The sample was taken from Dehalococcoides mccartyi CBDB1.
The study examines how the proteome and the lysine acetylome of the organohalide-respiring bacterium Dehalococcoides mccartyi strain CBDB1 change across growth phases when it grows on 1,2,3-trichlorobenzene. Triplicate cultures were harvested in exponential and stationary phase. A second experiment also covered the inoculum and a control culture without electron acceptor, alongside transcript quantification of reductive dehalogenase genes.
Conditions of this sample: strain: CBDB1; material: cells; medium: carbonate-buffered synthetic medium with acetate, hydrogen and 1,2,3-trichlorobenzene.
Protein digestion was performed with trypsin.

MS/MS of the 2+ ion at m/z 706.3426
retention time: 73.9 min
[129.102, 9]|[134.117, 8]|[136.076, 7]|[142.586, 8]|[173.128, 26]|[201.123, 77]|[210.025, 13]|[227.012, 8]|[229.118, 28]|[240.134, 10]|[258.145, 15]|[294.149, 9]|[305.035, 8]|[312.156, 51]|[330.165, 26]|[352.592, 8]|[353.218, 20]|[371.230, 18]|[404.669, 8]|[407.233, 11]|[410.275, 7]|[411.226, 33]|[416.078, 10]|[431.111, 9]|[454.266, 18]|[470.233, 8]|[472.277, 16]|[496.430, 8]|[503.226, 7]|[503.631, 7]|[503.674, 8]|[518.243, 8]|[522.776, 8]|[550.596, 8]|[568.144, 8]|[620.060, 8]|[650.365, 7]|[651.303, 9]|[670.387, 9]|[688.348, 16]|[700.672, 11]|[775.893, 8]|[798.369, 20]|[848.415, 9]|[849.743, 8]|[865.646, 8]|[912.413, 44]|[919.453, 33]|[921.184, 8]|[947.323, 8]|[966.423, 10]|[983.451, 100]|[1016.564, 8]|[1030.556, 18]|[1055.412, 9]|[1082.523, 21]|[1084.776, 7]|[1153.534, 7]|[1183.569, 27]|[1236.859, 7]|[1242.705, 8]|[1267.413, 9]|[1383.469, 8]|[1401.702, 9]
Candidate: DITVANFEDIM[Oxidation]K
Assignment confidence: 0.99
PTMs: oxidation on M11
Molecular formula: C61H98N14O22S
Monoisotopic mass: 1410.6701 Da
Backbone bonds with an ion: 8 of 11
Species: Dehalococcoides mccartyi
Stretches of unproven order: D1-I2, E8-D9, M11-K12
Explained peaks: 983.451 [y8] | 201.123 [a2] | 312.156 [b3-H2O] | 912.413 [y7] | 411.226 [b4-H2O] | 919.453 [y8-CH4SO] | 229.118 [b2] | 1183.569 [y10] | 330.165 [b3] | 1082.523 [y9] | 798.369 [y6] | 407.233 [y3] | 966.423 [y8-NH3] | 651.303 [y5] | 848.415 [y7-CH4SO] | 294.149 [y2] | 129.102 [y1-H2O]